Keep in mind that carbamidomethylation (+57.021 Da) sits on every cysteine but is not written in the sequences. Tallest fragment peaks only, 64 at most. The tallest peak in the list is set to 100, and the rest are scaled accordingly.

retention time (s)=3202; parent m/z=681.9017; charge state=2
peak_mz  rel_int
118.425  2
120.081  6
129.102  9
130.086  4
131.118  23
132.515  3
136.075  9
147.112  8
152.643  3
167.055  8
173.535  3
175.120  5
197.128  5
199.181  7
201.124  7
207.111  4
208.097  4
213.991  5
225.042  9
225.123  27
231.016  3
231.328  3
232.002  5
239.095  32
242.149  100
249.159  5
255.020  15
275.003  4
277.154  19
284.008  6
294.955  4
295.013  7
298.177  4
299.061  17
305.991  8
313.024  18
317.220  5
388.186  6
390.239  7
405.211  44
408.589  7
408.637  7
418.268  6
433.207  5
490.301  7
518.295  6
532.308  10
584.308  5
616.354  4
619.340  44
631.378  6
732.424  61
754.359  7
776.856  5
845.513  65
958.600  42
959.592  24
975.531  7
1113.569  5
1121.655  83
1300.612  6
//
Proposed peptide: LQYLLISNTGIK (confidence 99%)
Theoretical neutral mass: 1361.7919 Da | Mass error: -2.2 ppm | Intensity explained: 67% | Cleavages seen: 9 of 11
Peak assignments:
m/z 147.112: y1
m/z 317.220: y3
m/z 418.268: y4
m/z 532.308: y5
m/z 619.340: y6
m/z 732.424: y7
m/z 845.513: y8
m/z 958.600: y9
m/z 1121.655: y10
m/z 242.149: b2
m/z 405.211: b3
m/z 518.295: b4
m/z 631.378: b5
m/z 129.102: y1-18
m/z 130.086: y1-17
m/z 616.354: y11-18^2
m/z 225.123: b2-17
m/z 388.186: b3-17
m/z 490.301: a4
m/z 201.124: internal IS
m/z 249.159: internal YL-28
m/z 277.154: internal YL
m/z 390.239: internal YLL
m/z 136.075: Imm-Y

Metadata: The sample originates from Homo sapiens. Ions fragmented via HCD.